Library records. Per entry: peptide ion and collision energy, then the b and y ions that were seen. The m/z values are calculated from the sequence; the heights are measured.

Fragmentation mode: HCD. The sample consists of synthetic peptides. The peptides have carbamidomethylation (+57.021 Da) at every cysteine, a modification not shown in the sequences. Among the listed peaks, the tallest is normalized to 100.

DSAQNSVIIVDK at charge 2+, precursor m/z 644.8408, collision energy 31
147.11  28 (y1), 203.07  42 (b2), 262.14  76 (y2), 274.10  19 (b3), 361.21  71 (y3),
402.16  10 (b4), 474.29  68 (y4), 508.29  7 (y9²⁺), 516.20  11 (b5), 587.38  40 (y5),
603.24  8 (b6), 686.44  24 (y6), 702.31  4 (b7), 773.48  48 (y7), 815.39  7 (b8),
887.52  100 (y8), 928.47  1 (b9), 1015.58  27 (y9), 1027.54  2 (b10), 1086.62  14 (y10)

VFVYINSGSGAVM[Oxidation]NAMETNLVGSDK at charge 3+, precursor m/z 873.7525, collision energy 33
147.11  34 (y1), 247.14  100 (b2), 262.14  14 (y2), 346.21  44 (b3), 406.19  68 (y4),
505.26  32 (y5), 509.28  14 (b4), 547.26  17 (y10²⁺), 618.35  16 (y6), 732.39  20 (y7),
833.44  37 (y8), 962.48  47 (y9), 1093.52  79 (y10), 1095.55  17 (b11), 1164.56  20 (y11),
1278.60  23 (y12)

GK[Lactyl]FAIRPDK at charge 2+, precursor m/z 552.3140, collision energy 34
147.11  22 (y1), 258.14  52 (b2), 359.19  11 (y3), 405.21  14 (b3), 423.75  7 (y7²⁺),
476.25  3 (b4), 515.29  13 (y4), 523.80  5 (y8²⁺), 628.38  15 (y5), 699.41  39 (y6),
745.44  4 (b6), 846.48  100 (y7), 957.52  4 (b8)

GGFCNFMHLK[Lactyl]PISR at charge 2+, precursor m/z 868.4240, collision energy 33
175.12  17 (y1), 262.12  13 (b3), 262.15  12 (y2), 375.24  3 (y3), 461.78  11 (y7²⁺),
472.29  100 (y4), 527.30  2 (y8²⁺), 600.83  5 (y9²⁺), 657.85  6 (y10²⁺), 672.40  55 (y5),
785.49  56 (y6), 839.91  5 (y13²⁺), 922.55  77 (y7), 1053.59  58 (y8), 1200.66  23 (y9),
1314.70  25 (y10), 1621.80  2 (y12)

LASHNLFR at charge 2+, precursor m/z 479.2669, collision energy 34
175.12  100 (y1), 185.13  8 (b2), 272.16  16 (b3), 343.69  10 (y5²⁺), 387.21  9 (y6²⁺),
422.72  5 (y7²⁺), 435.27  4 (y3), 549.31  21 (y4), 686.37  6 (y5), 773.41  12 (y6),
844.44  4 (y7)

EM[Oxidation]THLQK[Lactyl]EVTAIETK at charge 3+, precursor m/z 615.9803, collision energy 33
147.11  16 (y1), 248.16  49 (y2), 277.09  3 (b2), 331.69  3 (y6²⁺), 377.20  24 (y3),
378.13  1 (b3), 478.73  9 (b7²⁺), 490.29  33 (y4), 515.19  8 (b4), 543.25  7 (b8²⁺),
545.80  2 (y9²⁺), 561.32  40 (y5), 628.28  12 (b5), 643.31  3 (b10²⁺), 662.37  100 (y6),
734.90  2 (y12²⁺), 756.33  32 (b6), 761.44  45 (y7), 785.43  4 (y13²⁺), 890.48  27 (y8),
956.45  13 (b7), 1085.49  16 (b8), 1090.60  9 (y9)

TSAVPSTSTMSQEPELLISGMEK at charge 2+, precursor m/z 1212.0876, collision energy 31
147.11  6 (y1), 189.09  11 (b2), 260.12  100 (b3), 276.16  7 (y2), 359.19  33 (b4),
407.20  6 (y3), 464.22  12 (y4), 551.25  60 (y5), 644.33  2 (b7), 664.33  29 (y6),
777.42  19 (y7), 890.50  10 (y8), 963.45  2 (b10), 1032.99  69 (y19²⁺), 1082.53  8 (y20²⁺),
1116.60  72 (y10), 1178.54  2 (b12), 1245.64  16 (y11), 1307.58  1 (b13), 1373.70  5 (y12),
1460.73  31 (y13), 1591.77  12 (y14), 1646.76  1 (b16), 1692.82  11 (y15), 1759.84  1 (b17),
1779.85  10 (y16), 1967.93  3 (y18)

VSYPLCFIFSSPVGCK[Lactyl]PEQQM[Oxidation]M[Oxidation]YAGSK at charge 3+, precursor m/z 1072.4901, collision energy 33
147.11  26 (y1), 181.61  14 (y4²⁺), 187.11  5 (b2), 234.14  15 (y2), 291.17  59 (y3),
350.17  4 (b3), 362.20  43 (y4), 525.27  23 (y5), 651.28  44 (y11²⁺), 672.30  20 (y6),
751.34  12 (y12²⁺), 819.34  20 (y7), 947.40  18 (y8), 980.49  7 (b8), 1075.45  15 (y9),
1301.55  100 (y11), 1501.67  7 (y12), 1558.70  7 (y26²⁺)